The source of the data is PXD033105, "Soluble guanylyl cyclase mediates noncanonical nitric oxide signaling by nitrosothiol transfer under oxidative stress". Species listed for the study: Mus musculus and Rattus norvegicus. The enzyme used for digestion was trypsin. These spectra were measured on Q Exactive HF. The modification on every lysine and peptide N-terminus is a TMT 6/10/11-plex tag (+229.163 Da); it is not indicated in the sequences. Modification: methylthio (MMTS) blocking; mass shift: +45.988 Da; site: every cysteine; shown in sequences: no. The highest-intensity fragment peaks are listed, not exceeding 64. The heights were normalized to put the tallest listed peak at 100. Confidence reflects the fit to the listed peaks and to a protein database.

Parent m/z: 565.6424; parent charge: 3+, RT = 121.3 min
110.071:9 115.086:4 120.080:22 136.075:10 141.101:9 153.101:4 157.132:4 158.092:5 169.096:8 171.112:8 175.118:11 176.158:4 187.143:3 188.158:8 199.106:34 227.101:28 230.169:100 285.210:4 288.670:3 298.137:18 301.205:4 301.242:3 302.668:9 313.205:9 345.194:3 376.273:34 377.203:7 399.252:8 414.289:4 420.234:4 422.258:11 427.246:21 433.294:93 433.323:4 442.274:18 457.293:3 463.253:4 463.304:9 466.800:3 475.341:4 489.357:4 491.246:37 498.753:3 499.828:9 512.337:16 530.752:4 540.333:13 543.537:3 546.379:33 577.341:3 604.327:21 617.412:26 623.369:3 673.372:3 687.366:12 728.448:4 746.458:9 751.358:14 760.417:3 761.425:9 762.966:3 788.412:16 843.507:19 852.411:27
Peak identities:
- 376.273: y1
- 433.294: y2
- 546.379: y3
- 617.412: y4
- 746.458: y5
- 843.507: y6
- 422.258: y6++
- 377.203: b1
- 491.246: b2
- 604.327: b3
- 751.358: b4
- 852.411: b5
- 728.448: y5-H2O
- 427.246: b2-CH4SO
- 540.333: b3-CH4SO
- 687.366: b4-CH4SO
- 788.412: b5-CH4SO
- 463.253: a2
- 171.112: int(LG)
- 199.106: int(TP)
- 227.101: int(PE)
- 298.137: int(PEA)
- 230.169: intact tag
First choice: M(+15.99)NLM(+15.99)TPEALGK
Confidence in the match: 0.99
Mods: oxidation on M1 and oxidation on M4
Precursor error: -5.6 ppm
Bond coverage: 10 of 10
Observed mass: 1693.905 Da
Order not shown by the fragments: none